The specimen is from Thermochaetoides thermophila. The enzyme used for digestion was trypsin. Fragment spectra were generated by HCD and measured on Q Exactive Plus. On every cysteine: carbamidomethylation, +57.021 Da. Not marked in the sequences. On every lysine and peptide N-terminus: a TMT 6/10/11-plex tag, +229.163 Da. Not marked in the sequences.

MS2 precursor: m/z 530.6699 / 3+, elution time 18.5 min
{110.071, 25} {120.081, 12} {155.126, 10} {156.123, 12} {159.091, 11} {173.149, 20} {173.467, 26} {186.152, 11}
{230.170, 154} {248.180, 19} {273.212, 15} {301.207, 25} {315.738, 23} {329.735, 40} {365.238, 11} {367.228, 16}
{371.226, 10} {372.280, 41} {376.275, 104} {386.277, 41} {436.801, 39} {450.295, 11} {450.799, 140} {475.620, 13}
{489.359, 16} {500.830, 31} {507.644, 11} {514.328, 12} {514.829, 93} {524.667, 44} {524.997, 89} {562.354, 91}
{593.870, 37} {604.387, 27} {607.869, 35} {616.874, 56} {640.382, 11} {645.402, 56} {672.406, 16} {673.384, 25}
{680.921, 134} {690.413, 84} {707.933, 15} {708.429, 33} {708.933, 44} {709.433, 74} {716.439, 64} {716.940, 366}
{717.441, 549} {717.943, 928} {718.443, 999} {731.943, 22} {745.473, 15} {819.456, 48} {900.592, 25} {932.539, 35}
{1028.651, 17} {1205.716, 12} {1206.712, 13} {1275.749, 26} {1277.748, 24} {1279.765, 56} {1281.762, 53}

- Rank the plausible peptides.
  AKLEQWK [secure, 99%]

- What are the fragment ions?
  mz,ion
159.091,imm W
230.170,whole tag
273.212,a1
301.207,b1
329.735,b2^2
376.275,y1
386.277,b3^2
450.799,b4^2
514.829,b5^2
524.667,precursor-18^3
524.997,precursor-17^3
562.354,y2
607.869,b6^2
645.402,y6^2
672.406,y3-18
673.384,y3-17
690.413,y3
819.456,y4
900.592,b4
932.539,y5
1028.651,b5

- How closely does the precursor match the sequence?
  The error is -1.9 ppm, given a calculated m/z of 530.6709.